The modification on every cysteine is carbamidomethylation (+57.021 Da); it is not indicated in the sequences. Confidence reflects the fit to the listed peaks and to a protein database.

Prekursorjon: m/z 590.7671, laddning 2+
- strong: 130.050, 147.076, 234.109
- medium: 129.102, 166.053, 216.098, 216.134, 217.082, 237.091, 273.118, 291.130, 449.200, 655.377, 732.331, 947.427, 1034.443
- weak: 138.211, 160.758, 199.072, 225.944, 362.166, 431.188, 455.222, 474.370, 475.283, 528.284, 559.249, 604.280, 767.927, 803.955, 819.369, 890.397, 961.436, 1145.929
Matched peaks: 147.08 is y1+ +Q | 234.11 is y2+ +S | 291.13 is y3+ +G | 362.17 is y4+ +A | 449.20 is y5+ +S | 216.13 is b2+ +SK | 604.28 is b5+ +QEM | 732.33 is b6+ +Q | 819.37 is b7+ +S | 890.40 is b8+ +A | 947.43 is b9+ +G | 1034.44 is b10+ +S | 130.05 is y1-NH3+ | 216.10 is y2-H2O+ | 217.08 is y2-NH3+ | 273.12 is y3-H2O+ | 431.19 is y5-H2O+ | 559.25 is y6-H2O+ | 455.22 is b4-H2O+
Putative peptide: SKQEMQSAGSQ
Reliability: very high, 98%
Not ruled out: n/a
Calculated monoisotopic mass: 1179.5190 Da
Cleavages seen: 7 of 10
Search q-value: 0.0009
Protein match: Heterogeneous nuclear ribonucleoprotein A3 (HNRNPA3, P51991)
Species: Homo sapiens
Observed mass: 1179.520 Da
Cleavage: one end was not made by the enzyme
Residues the ladder does not order: S1-K2, Q3-M5

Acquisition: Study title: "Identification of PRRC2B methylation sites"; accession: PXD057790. The material is from Homo sapiens. Digestion: chymotrypsin. MS/MS on Q Exactive, fragmentation by HCD.